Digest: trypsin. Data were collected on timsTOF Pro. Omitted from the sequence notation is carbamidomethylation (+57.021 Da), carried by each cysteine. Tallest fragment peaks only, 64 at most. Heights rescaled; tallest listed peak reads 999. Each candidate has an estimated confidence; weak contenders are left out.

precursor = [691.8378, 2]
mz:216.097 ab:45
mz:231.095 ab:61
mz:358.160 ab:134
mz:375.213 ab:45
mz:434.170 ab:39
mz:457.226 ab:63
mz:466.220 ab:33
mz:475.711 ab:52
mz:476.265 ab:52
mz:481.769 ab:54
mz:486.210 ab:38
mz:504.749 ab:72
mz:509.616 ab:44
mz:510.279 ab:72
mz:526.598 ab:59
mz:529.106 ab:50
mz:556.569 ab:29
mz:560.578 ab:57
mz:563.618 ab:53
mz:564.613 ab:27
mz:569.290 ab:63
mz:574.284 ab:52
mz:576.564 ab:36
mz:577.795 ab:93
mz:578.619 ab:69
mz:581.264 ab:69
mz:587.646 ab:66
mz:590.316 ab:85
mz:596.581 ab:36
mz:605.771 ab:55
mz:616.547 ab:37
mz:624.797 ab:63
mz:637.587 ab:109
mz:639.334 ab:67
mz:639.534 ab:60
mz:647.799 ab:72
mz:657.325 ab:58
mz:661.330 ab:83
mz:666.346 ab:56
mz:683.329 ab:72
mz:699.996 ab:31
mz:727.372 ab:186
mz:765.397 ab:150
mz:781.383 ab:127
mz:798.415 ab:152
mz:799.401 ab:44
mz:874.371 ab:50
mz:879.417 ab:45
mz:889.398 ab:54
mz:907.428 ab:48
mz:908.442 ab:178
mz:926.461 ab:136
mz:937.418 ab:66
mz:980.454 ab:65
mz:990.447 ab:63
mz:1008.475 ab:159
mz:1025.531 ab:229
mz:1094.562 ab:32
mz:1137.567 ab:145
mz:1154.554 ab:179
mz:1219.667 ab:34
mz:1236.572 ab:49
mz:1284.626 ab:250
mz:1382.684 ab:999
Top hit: VEEVQAHNTIDK
Confidence: probable, 90%
Competing matches: nothing close
Precursor mass error: -16.4 ppm
Explained intensity: 53%
Cleavages seen: 9 of 11
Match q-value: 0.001
Observed mass: 1381.661 Da
Specificity: one end was not made by the enzyme
Assignments: p+ at 1382.684, y9+ at 1025.531, y6+ at 727.372, y8-H2O+ at 908.442, b9+ at 1008.475, y7+ at 798.415, y10-NH3+ at 1137.567, y8+ at 926.461, b3+ at 358.160, y7-NH3+ at 781.383, y10++ at 577.795, y5+ at 590.316, b9++ at 504.749, p-NH3++ at 683.329, b4+ at 457.226, y10-NH3++ at 569.290, b9-H2O+ at 990.447, y4+ at 476.265, b11+ at 1236.572, b8+ at 907.428